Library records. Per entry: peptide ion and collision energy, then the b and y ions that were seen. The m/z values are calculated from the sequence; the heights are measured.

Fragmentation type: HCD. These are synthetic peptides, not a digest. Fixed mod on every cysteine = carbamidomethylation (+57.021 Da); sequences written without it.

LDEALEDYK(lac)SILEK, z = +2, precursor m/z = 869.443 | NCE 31
147.113 : 999 <y1>; 229.118 : 755 <b2>; 276.155 : 467 <y2>; 358.161 : 481 <b3>; 389.239 : 190 <y3>; 429.198 : 470 <b4>;
502.324 : 124 <y4>; 542.282 : 316 <b5>; 589.356 : 238 <y5>; 671.325 : 103 <b6>; 789.472 : 276 <y6>; 1067.562 : 659 <y8>;
1149.531 : 15 <b9>; 1196.604 : 245 <y9>; 1309.689 : 230 <y10>; 1380.726 : 180 <y11>; 1624.795 : 16 <y13>

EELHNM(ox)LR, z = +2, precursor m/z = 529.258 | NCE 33
175.119 : 999 <y1>; 259.092 : 355 <b2>; 288.203 : 147 <y2>; 372.177 : 24 <b3>; 509.235 : 801 <b4>; 549.281 : 44 <y4>;
686.340 : 29 <y5>

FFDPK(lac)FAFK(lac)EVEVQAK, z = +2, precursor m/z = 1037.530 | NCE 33
147.113 : 791 <y1>; 218.150 : 359 <y2>; 295.144 : 254 <b2>; 346.208 : 429 <y3>; 410.171 : 401 <b3>; 445.277 : 488 <y4>;
574.320 : 308 <y5>; 673.388 : 373 <y6>; 707.340 : 212 <b5>; 802.430 : 336 <y7>; 832.948 : 258 <y13++>; 925.445 : 215 <b7>;
964.477 : 155 <b15++>; 1002.547 : 512 <y8>; 1072.514 : 225 <b8>; 1149.615 : 575 <y9>; 1220.652 : 999 <y10>; 1367.721 : 797 <y11>

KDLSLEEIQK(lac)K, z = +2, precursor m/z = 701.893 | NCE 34
147.113 : 808 <y1>; 244.129 : 148 <b2>; 279.168 : 66 <b5++>; 347.229 : 999 <y2>; 357.213 : 176 <b3>; 444.245 : 280 <b4>;
557.329 : 111 <b5>; 686.372 : 179 <b6>; 815.415 : 107 <b7>